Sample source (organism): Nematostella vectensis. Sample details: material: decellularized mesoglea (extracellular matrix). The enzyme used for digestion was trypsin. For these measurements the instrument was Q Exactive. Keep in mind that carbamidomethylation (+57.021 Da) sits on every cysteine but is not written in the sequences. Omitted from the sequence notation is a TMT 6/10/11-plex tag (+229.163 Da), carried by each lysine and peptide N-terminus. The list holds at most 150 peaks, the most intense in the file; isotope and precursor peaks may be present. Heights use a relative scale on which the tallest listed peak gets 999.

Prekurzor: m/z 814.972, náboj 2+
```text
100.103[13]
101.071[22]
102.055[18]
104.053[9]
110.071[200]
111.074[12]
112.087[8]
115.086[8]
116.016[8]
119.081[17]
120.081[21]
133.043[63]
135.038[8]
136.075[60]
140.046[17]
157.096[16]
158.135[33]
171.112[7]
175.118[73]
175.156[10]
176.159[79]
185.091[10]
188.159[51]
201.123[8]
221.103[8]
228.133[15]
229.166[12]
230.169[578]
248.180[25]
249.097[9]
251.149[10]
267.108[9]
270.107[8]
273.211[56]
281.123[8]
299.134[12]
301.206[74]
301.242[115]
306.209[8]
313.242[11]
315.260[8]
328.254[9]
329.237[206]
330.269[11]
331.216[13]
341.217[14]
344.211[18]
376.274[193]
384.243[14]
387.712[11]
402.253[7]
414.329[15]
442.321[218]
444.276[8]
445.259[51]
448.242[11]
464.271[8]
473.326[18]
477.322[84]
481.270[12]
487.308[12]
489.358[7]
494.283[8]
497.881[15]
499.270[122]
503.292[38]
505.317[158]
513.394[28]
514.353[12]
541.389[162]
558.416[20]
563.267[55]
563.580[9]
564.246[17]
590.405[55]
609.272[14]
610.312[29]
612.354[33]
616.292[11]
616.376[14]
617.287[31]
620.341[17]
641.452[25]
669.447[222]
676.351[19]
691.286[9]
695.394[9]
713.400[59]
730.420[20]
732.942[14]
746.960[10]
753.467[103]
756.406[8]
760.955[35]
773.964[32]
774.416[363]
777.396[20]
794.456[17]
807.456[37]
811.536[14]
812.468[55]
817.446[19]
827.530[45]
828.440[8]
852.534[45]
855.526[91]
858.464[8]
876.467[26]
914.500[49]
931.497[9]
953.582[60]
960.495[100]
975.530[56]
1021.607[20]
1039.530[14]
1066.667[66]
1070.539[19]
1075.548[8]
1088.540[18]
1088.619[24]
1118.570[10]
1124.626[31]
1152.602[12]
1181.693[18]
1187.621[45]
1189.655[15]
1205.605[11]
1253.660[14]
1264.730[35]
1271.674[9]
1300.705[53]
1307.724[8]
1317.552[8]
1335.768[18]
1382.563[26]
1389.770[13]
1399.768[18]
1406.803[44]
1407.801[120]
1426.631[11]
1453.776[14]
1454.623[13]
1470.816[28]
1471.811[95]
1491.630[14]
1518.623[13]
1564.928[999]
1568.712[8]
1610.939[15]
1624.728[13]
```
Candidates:
* AM(ox)DITVYLTK | very likely, 90%
Elemental formula: C68[13C]8H127N13[15N]2O21S
Bonds covered: 9 of 9
Protein match: glutamyl aminopeptidase (NEMVEDRAFT_v1g207110, A7S5H5)
Species: Nematostella vectensis
Stretches of unproven order: none
Peaks accounted for: [(104.053, "imm(M)"), (136.075, "imm(Y)"), (230.169, "cleaved tag"), (273.211, "a1"), (301.206, "b1"), (376.274, "y1"), (384.243, "b2-CH4SO"), (448.242, "b2"), (477.322, "y2"), (499.270, "b3-CH4SO"), (563.267, "b3"), (590.405, "y3"), (612.354, "b4-CH4SO"), (676.351, "b4"), (713.400, "b5-CH4SO"), (753.467, "y4"), (777.396, "b5"), (812.468, "b6-CH4SO"), (852.534, "y5"), (876.467, "b6"), (953.582, "y6"), (975.530, "b7-CH4SO"), (1039.530, "b7"), (1066.667, "y7"), (1088.619, "b8-CH4SO"), (1152.602, "b8"), (1181.693, "y8"), (1189.655, "b9-CH4SO"), (1253.660, "b9"), (1264.730, "y9-CH4SO")]